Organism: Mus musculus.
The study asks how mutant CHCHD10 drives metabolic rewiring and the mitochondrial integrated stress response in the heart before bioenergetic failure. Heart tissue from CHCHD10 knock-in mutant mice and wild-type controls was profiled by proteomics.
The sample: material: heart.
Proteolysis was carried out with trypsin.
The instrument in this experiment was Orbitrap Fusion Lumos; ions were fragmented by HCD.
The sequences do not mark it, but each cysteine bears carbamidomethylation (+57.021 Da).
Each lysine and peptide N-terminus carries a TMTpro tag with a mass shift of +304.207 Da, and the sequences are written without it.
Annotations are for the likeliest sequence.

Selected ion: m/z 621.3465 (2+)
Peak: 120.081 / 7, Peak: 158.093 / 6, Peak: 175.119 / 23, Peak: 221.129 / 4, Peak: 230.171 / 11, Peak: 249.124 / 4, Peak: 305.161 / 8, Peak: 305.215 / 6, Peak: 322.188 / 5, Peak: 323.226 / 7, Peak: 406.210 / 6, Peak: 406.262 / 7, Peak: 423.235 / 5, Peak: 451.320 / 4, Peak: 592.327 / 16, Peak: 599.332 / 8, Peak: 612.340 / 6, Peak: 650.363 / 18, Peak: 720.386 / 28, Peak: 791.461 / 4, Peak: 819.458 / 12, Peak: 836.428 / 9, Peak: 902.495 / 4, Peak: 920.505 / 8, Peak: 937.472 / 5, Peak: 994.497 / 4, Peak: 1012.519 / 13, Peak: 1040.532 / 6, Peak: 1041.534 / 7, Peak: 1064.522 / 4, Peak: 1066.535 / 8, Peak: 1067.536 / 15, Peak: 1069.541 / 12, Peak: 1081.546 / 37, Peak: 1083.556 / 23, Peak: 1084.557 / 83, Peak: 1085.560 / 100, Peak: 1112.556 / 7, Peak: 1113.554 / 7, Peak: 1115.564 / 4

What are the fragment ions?
175.119 is y(1) +R | 322.188 is y(2) +F | 423.235 is y(3) +T | 650.363 is y(5) +QV | 836.428 is y(7) +GE | 406.262 is b(1) +T | 592.327 is b(3) +GE | 720.386 is b(4) +Q | 819.458 is b(5) +V | 920.505 is b(6) +T | 158.093 is y(1)-NH3 | 305.161 is y(2)-NH3 | 406.210 is y(3)-NH3 | 902.495 is b(6)-H2O | 791.461 is a(5) | 612.340 is parent-H2O++ | 120.081 is immonium F | 305.215 is whole tag

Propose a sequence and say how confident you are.
TGEQVTFR (prob. 0.99)

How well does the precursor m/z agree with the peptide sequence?
The theoretical value, m/z 621.3441, yields a relative error of +3.9 ppm.